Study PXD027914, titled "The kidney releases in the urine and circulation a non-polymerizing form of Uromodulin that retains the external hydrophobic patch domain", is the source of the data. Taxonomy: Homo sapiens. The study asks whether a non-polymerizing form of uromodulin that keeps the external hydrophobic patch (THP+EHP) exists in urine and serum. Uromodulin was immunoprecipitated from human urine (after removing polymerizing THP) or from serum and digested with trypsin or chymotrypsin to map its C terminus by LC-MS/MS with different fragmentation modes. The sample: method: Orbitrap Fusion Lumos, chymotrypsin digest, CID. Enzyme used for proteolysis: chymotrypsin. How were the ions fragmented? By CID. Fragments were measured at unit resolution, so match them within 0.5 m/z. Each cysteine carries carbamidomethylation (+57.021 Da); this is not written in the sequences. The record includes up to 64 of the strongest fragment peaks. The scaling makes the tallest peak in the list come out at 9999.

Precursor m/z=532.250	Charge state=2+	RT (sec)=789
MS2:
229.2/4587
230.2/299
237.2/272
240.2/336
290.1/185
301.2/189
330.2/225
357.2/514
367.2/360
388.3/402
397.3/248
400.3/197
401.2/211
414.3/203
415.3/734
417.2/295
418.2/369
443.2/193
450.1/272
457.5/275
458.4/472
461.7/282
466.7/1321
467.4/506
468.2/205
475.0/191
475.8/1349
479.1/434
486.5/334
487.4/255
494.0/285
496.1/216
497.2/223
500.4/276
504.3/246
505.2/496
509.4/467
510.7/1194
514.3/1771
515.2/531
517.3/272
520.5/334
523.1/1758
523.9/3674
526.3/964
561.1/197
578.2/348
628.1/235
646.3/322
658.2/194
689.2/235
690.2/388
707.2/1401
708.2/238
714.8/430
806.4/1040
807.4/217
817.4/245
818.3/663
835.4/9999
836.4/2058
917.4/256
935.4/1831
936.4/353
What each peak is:
m/z 229.2: y2
m/z 357.2: y3
m/z 646.3: y5
m/z 806.4: y6
m/z 935.4: y7
m/z 418.2: b3
m/z 578.2: b4
m/z 707.2: b5
m/z 835.4: b6
m/z 466.7: b7++
m/z 917.4: y7-H2O
m/z 240.2: b2-H2O
m/z 401.2: b3-NH3
m/z 689.2: b5-H2O
m/z 690.2: b5-NH3
m/z 817.4: b6-H2O
m/z 818.3: b6-NH3
m/z 523.1: precursor-H2O++
m/z 708.2: b5 13C
m/z 836.4: b6 13C
m/z 936.4: y7 13C
Assignment: KECCEKPL - secure
Calculated monoisotopic mass: 1062.4838 Da
Share of listed intensity explained: 58%
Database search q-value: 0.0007
Taxon: Homo sapiens
Precursor neutral mass: 1062.485 Da
Order not shown by the fragments: none